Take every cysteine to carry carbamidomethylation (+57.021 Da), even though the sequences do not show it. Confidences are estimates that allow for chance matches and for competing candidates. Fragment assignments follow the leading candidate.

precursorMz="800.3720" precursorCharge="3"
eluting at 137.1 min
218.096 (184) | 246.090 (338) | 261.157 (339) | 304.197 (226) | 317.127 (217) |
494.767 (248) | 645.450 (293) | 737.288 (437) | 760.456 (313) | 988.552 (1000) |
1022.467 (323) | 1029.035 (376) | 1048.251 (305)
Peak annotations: y2 +NK = 261.157, y7 = 760.456, y9 +PM = 988.552, b2 +NM = 246.090, b3 +A = 317.127, a2 = 218.096
Top hit: NMALFEEEMDSNPMVSSLLNK, 90%
Mods: none; Chemical formula: C101H163N25O36S3; Theoretical neutral mass: 2398.0855 Da; Precursor mass error: +3.6 ppm; Backbone bonds with an ion: 5 of 20; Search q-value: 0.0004; Order taken from the database: N1-M2, L4-N12, P13-M14, V15-L19, N20-K21

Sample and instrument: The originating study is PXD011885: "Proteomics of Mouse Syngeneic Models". Source organism: Mus musculus. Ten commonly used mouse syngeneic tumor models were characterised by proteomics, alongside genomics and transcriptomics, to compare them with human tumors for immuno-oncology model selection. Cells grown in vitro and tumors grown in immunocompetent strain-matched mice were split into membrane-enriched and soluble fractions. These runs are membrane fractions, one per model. Proteolysis was carried out with trypsin. Acquisition: HCD on Q Exactive.